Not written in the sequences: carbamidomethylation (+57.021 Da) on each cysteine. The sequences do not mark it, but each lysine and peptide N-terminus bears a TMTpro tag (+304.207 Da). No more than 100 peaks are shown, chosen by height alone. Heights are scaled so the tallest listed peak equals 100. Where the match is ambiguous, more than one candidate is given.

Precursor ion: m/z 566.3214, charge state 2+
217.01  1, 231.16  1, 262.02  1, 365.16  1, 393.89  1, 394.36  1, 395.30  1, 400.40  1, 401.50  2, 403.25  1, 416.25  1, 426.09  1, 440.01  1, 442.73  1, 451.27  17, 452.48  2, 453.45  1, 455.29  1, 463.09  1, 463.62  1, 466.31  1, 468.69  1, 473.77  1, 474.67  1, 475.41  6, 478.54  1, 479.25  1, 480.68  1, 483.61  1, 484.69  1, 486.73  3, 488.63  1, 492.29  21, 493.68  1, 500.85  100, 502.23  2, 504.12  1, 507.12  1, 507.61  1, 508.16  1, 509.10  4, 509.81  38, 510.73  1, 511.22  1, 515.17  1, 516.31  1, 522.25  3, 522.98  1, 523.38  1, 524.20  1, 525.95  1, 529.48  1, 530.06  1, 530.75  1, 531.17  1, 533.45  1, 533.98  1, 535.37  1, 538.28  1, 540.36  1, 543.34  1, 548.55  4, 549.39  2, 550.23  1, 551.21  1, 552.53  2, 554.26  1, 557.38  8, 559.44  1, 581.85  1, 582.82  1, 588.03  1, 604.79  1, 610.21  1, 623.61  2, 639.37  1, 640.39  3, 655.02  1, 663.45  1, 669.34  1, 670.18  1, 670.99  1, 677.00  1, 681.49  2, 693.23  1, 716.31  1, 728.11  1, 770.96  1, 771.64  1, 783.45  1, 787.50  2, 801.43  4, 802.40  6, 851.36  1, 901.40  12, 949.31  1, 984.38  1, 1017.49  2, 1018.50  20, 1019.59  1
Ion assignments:
m/z 492.29: y4
m/z 640.39: b3
m/z 901.40: b5
m/z 557.38: prec-18(2+)
Peptide: STFFNVL (confidence 75%)
Measured neutral mass: 1130.628 Da

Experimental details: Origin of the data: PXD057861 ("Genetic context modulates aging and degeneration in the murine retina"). The sample comes from Mus musculus. Recorded for this sample: material: retina; mixed conditions: nine mouse strains at 4, 12 and 18 months, both sexes, plus pooled carrier channel. Digestion of the proteins employed trypsin. These are CID spectra acquired on Orbitrap Eclipse. Fragment m/z values are accurate only to about 0.5.